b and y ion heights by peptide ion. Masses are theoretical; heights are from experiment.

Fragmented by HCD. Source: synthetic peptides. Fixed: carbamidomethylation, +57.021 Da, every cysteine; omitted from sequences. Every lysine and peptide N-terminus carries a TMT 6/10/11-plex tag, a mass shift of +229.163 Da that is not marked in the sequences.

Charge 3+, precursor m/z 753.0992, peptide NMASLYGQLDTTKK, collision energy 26
344.213,11 b1
367.270,3 y2(2+)
376.276,27 y1
417.794,5 y3(2+)
468.318,100 y4(2+)
475.254,11 b2
525.832,12 y5(2+)
546.291,13 b3
582.374,8 y6(2+)
633.323,9 b4
646.403,5 y7(2+)
674.914,18 y8(2+)
733.534,4 y2
746.407,31 b5
756.445,16 y9(2+)
812.987,5 y10(2+)
834.581,5 y3
856.503,18 y11(2+)
892.022,21 y12(2+)
909.470,11 b6
935.629,5 y4
941.511,18 b13(2+)
957.542,18 y13(2+)
966.492,7 b7
1094.550,9 b8
1163.740,4 y6
1207.634,2 b9
1322.661,31 b10
1348.820,9 y8

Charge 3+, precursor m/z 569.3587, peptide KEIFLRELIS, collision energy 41
106.050,8 y1
219.134,11 y2
294.218,15 b1(2+)
358.739,69 b2(2+)
415.281,54 b3(2+)
488.815,100 b4(2+)
545.357,69 b5(2+)
617.362,9 y5
623.408,6 b6(2+)
687.929,17 b7(2+)
716.471,8 b2
744.471,18 b8(2+)
829.555,9 b3
877.514,28 y7
976.623,12 b4
990.598,29 y8
1119.641,26 y9

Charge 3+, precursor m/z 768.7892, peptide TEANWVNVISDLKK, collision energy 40
331.218,14 b1
367.270,2 y2(2+)
376.276,45 y1
423.812,46 y3(2+)
460.260,32 b2
481.326,5 y4(2+)
524.842,12 y5(2+)
531.298,23 b3
581.384,11 y6(2+)
630.918,6 y7(2+)
645.341,100 b4
687.940,8 y8(2+)
733.534,14 y2
737.474,8 y9(2+)
831.420,69 b5
846.618,24 y3
887.535,4 y11(2+)
923.054,2 y12(2+)
930.488,29 b6
961.645,11 y4
965.046,4 b13(2+)
987.575,3 y13(2+)
1044.531,40 b7
1048.677,43 y5
1143.600,15 b8
1161.761,25 y6
1256.684,6 b9
1260.829,7 y7
1343.716,2 b10
1374.872,17 y8
1458.743,7 b11
1473.940,6 y9

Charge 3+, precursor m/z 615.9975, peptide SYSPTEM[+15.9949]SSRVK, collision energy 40
316.226,12 y3(2+)
317.202,42 b1
359.742,35 y4(2+)
376.276,73 y1
403.258,23 y5(2+)
475.344,58 y2
476.776,4 y6(2+)
480.266,40 b2
541.297,2 y7(2+)
567.298,100 b3
640.348,6 y9(2+)
683.864,4 y10(2+)
718.477,2 y4
765.398,33 b5
894.441,40 b6
1470.710,17 b11

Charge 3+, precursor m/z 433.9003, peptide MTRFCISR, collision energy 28
175.119,75 y1
188.121,4 y3(2+)
262.151,58 y2
268.136,15 y4(2+)
309.683,71 b3(2+)
341.671,18 y5(2+)
361.211,30 b1
375.235,74 y3
383.218,22 b4(2+)
419.721,8 y6(2+)
462.258,25 b2
463.233,54 b5(2+)
470.245,29 y7(2+)
519.775,43 b6(2+)
535.266,71 y4
563.291,100 b7(2+)
682.334,43 y5

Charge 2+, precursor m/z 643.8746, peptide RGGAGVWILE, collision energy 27
148.060,5 y1
261.145,20 y2
364.224,3 b6(2+)
374.229,2 y3
386.271,1 b1
457.264,39 b7(2+)
500.314,4 b3
513.806,100 b8(2+)
560.308,2 y4
570.348,93 b9(2+)
571.351,1 b4
628.373,2 b5
727.441,10 b6
913.521,25 b7
1026.605,27 b8
1139.689,2 b9

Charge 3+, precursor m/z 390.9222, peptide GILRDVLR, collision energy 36
175.119,73 y1
287.192,28 b1
288.203,21 y2
329.703,3 y5(2+)
335.234,10 b4(2+)
386.245,8 y6(2+)
387.271,44 y3
392.748,100 b5(2+)
400.276,81 b2
442.282,23 b6(2+)
442.787,13 y7(2+)
498.824,14 b7(2+)
502.298,45 y4
513.360,20 b3
784.488,2 b5
883.556,2 b6

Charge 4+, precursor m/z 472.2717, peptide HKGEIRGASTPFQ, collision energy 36
147.076,72 y1
294.145,3 y2
362.747,4 b2(2+)
367.229,3 b1
391.198,2 y3
393.917,3 b6(3+)
412.924,2 b7(3+)
436.603,4 b8(3+)
455.779,10 b4(2+)
465.614,19 b9(3+)
499.296,100 b10(3+)
512.321,2 b5(2+)
531.647,22 b11(3+)
580.670,11 b12(3+)
590.372,2 b6(2+)
654.401,2 b8(2+)
697.917,8 b9(2+)
748.441,19 b10(2+)
910.551,2 b4

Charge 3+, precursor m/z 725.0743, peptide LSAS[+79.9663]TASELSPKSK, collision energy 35
343.254,82 b1
376.276,82 y1
430.286,42 b2
459.313,100 y4(2+)
463.308,33 y2
501.323,21 b3
502.829,77 y5(2+)
559.371,55 y6(2+)
623.892,11 y7(2+)
667.408,26 y8(2+)
702.927,21 y9(2+)
753.451,30 y10(2+)
917.618,50 y4
1004.650,33 y5
1117.734,9 y6
1333.809,11 y8

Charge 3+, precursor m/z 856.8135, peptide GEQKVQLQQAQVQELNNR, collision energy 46
175.119,54 y1
287.192,22 b1
289.162,26 y2
403.205,17 y3
416.234,51 b2
451.279,68 b4(2+)
500.813,54 b5(2+)
516.289,60 y4
544.293,41 b3
564.843,100 b6(2+)
621.385,34 b7(2+)
645.331,12 y5
685.414,35 b8(2+)
749.443,17 b9(2+)
773.390,14 y6
784.962,8 b10(2+)
848.991,4 b11(2+)
872.458,11 y7
901.551,11 b4
1000.619,6 b5
1071.554,14 y9
1128.678,6 b6
1199.613,7 y10
1241.762,3 b7
1327.671,5 y11
1440.755,3 y12